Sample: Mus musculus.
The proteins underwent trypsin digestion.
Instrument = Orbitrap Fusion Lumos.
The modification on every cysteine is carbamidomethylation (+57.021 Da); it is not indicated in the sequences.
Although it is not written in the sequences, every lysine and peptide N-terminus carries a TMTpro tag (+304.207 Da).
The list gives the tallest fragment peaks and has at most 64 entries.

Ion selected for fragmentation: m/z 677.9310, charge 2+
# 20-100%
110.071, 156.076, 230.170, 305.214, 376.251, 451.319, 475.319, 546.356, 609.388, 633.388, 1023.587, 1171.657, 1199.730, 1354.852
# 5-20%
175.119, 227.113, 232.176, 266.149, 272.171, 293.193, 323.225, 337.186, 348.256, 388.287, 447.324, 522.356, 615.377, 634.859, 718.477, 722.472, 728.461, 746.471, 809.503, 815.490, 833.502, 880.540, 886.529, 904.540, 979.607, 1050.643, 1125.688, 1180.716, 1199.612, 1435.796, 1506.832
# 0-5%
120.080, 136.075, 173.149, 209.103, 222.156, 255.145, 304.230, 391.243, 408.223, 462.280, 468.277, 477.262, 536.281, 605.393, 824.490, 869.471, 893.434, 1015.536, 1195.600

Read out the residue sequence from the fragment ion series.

Precursor: m/z 677.9310; charge: 2+; neutral mass: 1353.847 Da.

Take water plus a proton (19.018) as the start and read the y series from the C-terminus:
y1 451.319: +432.301 = K(+304.21)
y2 522.356: +71.037 = A
y3 609.388: +87.032 = S
y4 722.472: +113.084 = L/I
y5 809.503: +87.031 = S
y6 880.540: +71.037 = A
y7 979.607: +99.067 = V
Delta (MH+ - last y): 375.25 = A with the terminal +304.21

b ions in order from the N-terminus, measured from a proton (1.007):
b1 376.251: +375.244 = A with the terminal +304.21
b2 475.319: +99.068 = V
b3 546.356: +71.037 = A
b4 633.388: +87.032 = S
b5 746.471: +113.083 = L/I
b6 833.502: +87.031 = S
b7 904.540: +71.038 = A
The gap from the last b ion to the whole peptide (MH+, less water) is 432.30, which corresponds to K(+304.21)

Peptide match AVASLSAK; calc. mass 1353.848 Da. The steps do not tell L from I, so the letters chosen there are not shown by the ladders.

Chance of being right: 99%
Interpreted peaks: 305.214 whole tag, 348.256 a1, 376.251 b1, 447.324 a2, 451.319 y1, 475.319 b2, 522.356 y2, 546.356 b3, 605.393 a4, 609.388 y3, 615.377 b4-H2O, 633.388 b4, 718.477 a5, 722.472 y4, 728.461 b5-H2O, 746.471 b5, 809.503 y5, 815.490 b6-H2O, 833.502 b6, 880.540 y6, 886.529 b7-H2O, 904.540 b7, 979.607 y7, 1354.852 p